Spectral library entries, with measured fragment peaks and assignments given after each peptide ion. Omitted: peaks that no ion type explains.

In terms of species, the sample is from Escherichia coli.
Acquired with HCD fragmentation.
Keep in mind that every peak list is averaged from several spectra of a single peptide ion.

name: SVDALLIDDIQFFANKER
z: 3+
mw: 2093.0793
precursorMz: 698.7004
mz: [157.134,159.113,175.120,185.129,187.072,187.108,284.125,298.214,300.156,302.136,355.162,373.173,413.241,468.246,486.259,546.302,576.818,617.339,634.328,691.841,748.382,764.408,804.925,861.465,911.475,954.502,1022.512,1039.535,1152.624,1267.647,1382.674,1495.761]
height: [56,1000,147,79,119,376,55,52,360,341,68,166,156,67,54,74,77,140,80,136,236,216,224,91,332,110,67,344,150,110,316,158]
label: ["AL-CO internal","a2+","y1+","AL internal","DA internal","b2+","b3-H2O+","ALL internal","DAL internal","b3+","b4-H2O+","b4+","DALL internal","b5-H2O+","b5+","y4+","y9++","y5+","y10++","y11++","y12++","y6+","y13++","y14++","y7+","y16++","y8-NH3+","y8+","y9+","y10+","y11+","y12+"]
Match probability: 99%

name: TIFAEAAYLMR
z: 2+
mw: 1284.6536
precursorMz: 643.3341
mz: [120.080,136.075,175.118,187.143,191.117,215.138,219.111,233.164,261.158,289.132,306.158,348.153,362.205,419.241,433.242,582.303,653.339,724.376,835.409,853.418,924.454,1071.521]
height: [281,110,94,1000,115,317,118,20,18,25,36,50,71,49,21,111,149,263,21,310,333,653]
label: ["Imm-F","Imm-Y","y1+","a2+","FA-CO internal","b2+","FA internal","IF-CO internal","IF internal","y2-NH3+","y2+","FAE internal","b3+","y3+","b4+","y4+","y5+","y6+","y7-H2O+","y7+","y8+","y9+"]
Match probability: 99%

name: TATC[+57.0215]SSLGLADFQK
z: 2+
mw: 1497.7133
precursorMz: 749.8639
mz: [120.081,129.102,130.087,133.043,145.097,147.113,173.092,201.123,234.091,256.129,257.160,258.145,262.086,274.140,275.171,276.133,422.241,537.267,608.305,721.391,778.410,891.495,978.525,1065.558,1225.590,1326.640]
height: [583,496,312,234,809,577,1000,160,126,173,138,314,366,220,209,152,402,345,460,180,942,312,392,606,238,175]
label: ["Imm-F","y1-H2O+","y1-NH3+","Imm-C(cam)","a2+","y1+","b2+","SL internal","TC[+57.0215]-CO internal","b3-H2O+","y2-H2O+","y2-NH3+","TC[+57.0215] internal","b3+","y2+","FQ internal","y3+","y4+","y5+","y6+","y7+","y8+","y9+","y10+","y11+","y12+"]
Match probability: 99%

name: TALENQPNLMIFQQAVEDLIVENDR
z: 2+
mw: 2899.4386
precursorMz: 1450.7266
mz: [212.103,243.109,243.134,286.176,325.188,404.189,529.265,533.232,632.300,640.294,657.321,745.384,858.470,973.496,1102.538,1201.605,1272.643,1383.679,1400.704,1511.741,1528.762,1675.830,1676.834,1788.924,1789.912,1919.964,1920.953,2244.134,2245.124]
height: [182,154,147,138,250,290,134,543,694,226,286,298,446,277,374,273,369,132,248,135,237,680,790,367,452,278,394,521,1000]
label: ["PN internal","NQ internal","LE internal","b3+","PNL internal","y3+","b5+","y4+","y5+","b6-NH3+","b6+","y6+","y7+","y8+","y9+","y10+","y11+","y12-NH3+","y12+","y13-NH3+","y13+","y14+","y14+ isotope","y15+","y15+ isotope","y16+","y16+ isotope","y19+","y19+ isotope"]
Match probability: 99%

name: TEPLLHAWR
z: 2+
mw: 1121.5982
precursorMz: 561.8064
mz: [84.045,86.097,110.072,175.119,203.102,213.087,285.151,432.234,446.763,569.293,682.377,892.518]
height: [70,1000,168,172,78,395,112,129,267,249,163,200]
label: ["Imm-E-H2O","Imm-L/I","Imm-H","y1+","a2+","b2-H2O+","y4++","y3+","y7++","y4+","y5+","y7+"]
Match probability: 99%